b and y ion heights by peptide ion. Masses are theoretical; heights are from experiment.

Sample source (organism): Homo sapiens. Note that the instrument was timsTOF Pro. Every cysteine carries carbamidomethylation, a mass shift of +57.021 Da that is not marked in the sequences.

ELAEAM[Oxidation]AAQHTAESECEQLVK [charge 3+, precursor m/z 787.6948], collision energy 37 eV
{487.324, 75} y4
{685.306, 84} b13^2
{715.833, 71} y12^2
{776.397, 48} y6
{850.899, 85} y15^2
{905.440, 36} y7
{924.417, 28} y16^2
{959.935, 34} y17^2
{992.472, 81} y8
{1024.457, 100} y18^2
{1059.975, 72} y19^2
{1121.514, 56} y9
{1192.551, 10} y10

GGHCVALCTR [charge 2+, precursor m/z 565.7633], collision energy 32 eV
{252.109, 9} b3
{276.167, 9} y2
{412.140, 18} b4
{436.197, 10} y3
{511.208, 16} b5
{549.281, 9} y4
{582.245, 30} b6
{620.318, 28} y5
{695.329, 5} b7
{719.387, 56} y6
{855.360, 10} b8
{879.418, 100} y7
{956.408, 6} b9
{1016.476, 6} y8

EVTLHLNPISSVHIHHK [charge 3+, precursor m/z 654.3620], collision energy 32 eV
{284.172, 68} y2
{336.190, 80} y5^2
{404.222, 88} b7^2
{421.231, 100} y3
{472.757, 68} y8^2
{529.299, 60} y9^2
{534.315, 81} y4
{580.309, 31} b5
{671.374, 88} y5
{691.389, 61} y12^2
{693.393, 45} b6
{714.386, 99} b13^2
{759.918, 7} y13^2
{807.436, 98} b7
{816.460, 63} y14^2
{839.457, 51} b15^2
{857.474, 50} y7
{866.984, 54} y15^2
{907.987, 67} b16^2
{944.506, 76} y8
{1017.573, 24} b9
{1154.643, 69} y10
{1191.637, 44} b11
{1268.686, 17} y11

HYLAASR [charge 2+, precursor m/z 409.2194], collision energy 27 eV
{301.130, 49} b2
{404.225, 19} y4
{485.251, 72} b4
{517.309, 100} y5
{556.288, 58} b5
{680.373, 83} y6

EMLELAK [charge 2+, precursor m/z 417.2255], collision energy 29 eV
{218.150, 33} y2
{331.234, 100} y3
{374.174, 31} b3
{460.277, 16} y4
{573.361, 38} y5
{704.401, 3} y6

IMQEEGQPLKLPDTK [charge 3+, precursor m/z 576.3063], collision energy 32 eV
{248.160, 100} y2
{460.240, 52} y4
{573.324, 26} y5
{701.419, 35} y6
{790.903, 8} b14^2
{814.503, 19} y7
{911.556, 32} y8
{1039.615, 18} y9
{1096.636, 25} y10

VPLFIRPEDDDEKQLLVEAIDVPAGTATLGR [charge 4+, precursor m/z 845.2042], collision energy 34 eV
{422.238, 39} y9^2
{457.281, 15} b4
{471.772, 20} y10^2
{517.309, 27} y5
{585.828, 31} y12^2
{649.325, 18} b11^2
{675.378, 17} y7
{726.466, 19} b6
{746.416, 48} y8
{843.468, 100} y9
{898.465, 18} b15^2
{942.537, 17} y10
{955.007, 14} b16^2
{1004.541, 17} b17^2
{1057.564, 28} y11
{1069.062, 14} b18^2
{1104.581, 21} b19^2
{1218.636, 11} b21^2
{1241.685, 14} y13
{1268.171, 22} b22^2

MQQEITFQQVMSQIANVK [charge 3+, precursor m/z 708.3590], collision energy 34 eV
{360.224, 98} y3
{517.208, 100} b4
{630.292, 55} b5
{731.339, 36} b6
{759.436, 68} y7
{878.408, 27} b7
{890.476, 60} y8
{989.545, 62} y9
{1134.525, 42} b9

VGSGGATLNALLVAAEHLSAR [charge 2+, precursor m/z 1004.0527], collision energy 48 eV
{333.188, 62} y3
{446.272, 85} y4
{530.257, 64} b7
{583.331, 93} y5
{643.341, 32} b8
{712.374, 63} y6
{757.384, 95} b9
{783.411, 35} y7
{828.421, 75} b10
{854.448, 73} y8
{941.505, 64} b11
{953.516, 100} y9
{1066.600, 46} y10
{1179.684, 44} y11
{1364.765, 54} y13
{1477.849, 24} y14
{1578.896, 43} y15

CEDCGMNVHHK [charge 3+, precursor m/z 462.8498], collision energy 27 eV
{284.172, 100} y2
{290.081, 64} b2
{421.231, 77} y3
{520.299, 89} y4
{622.160, 66} b5
{634.342, 85} y5
{765.382, 39} y6
{822.404, 100} y7

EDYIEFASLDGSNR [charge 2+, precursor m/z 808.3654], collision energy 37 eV
{245.077, 57} b2
{376.194, 100} y3
{408.140, 46} b3
{433.215, 40} y4
{521.224, 29} b4
{548.242, 52} y5
{650.267, 32} b5
{661.326, 67} y6
{748.358, 33} y7
{797.335, 25} b6
{819.396, 44} y8
{868.372, 38} b7
{966.464, 37} y9
{1095.506, 25} y10
{1208.591, 36} y11